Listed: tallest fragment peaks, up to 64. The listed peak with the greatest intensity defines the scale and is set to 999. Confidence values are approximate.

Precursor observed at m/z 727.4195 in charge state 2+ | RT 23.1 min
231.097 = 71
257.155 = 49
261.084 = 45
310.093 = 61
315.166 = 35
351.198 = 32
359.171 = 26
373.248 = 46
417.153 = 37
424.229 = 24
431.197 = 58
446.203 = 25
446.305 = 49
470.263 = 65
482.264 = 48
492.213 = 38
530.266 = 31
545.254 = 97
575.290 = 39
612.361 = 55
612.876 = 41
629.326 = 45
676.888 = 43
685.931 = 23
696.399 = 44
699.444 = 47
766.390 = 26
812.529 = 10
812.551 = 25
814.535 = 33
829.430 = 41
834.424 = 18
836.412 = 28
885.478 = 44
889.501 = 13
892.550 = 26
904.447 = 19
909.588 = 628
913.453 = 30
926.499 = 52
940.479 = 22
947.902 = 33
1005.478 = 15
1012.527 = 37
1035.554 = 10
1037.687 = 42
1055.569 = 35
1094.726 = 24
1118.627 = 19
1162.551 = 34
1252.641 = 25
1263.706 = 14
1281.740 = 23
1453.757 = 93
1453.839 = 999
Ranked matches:
1) TEEGKPLVLNVVR | confident
Mods: none
Monoisotopic mass: 1452.8300 Da
Precursor error: -3.8 ppm
Share of listed intensity explained: 58%
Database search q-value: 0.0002
Neutral mass: 1452.824 Da
Residues whose order the peaks leave open: V8-R13
Matched peaks:
mz,ion
231.097,b2
315.166,int(EGK)
470.263,y4-17
545.254,b5
676.888,y12^2
699.444,y6
812.529,y7
892.550,y8-17
909.588,y8
1037.687,y9
1094.726,y10
1453.839,precursor

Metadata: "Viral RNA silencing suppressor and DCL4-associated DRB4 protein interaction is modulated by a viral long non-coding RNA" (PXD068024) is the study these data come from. Organism(s): Nicotiana benthamiana. Experimental condition: material: leaf; treatment: TurboID-EYFP-p14 (bait); extract: streptavidin enrichment of biotinylated proteins; dose: 200 µM biotin; time: 40 h post-infiltration plus 6 h biotin; method: timsTOF Pro 2, DDA. Proteins were subjected to digestion with trypsin.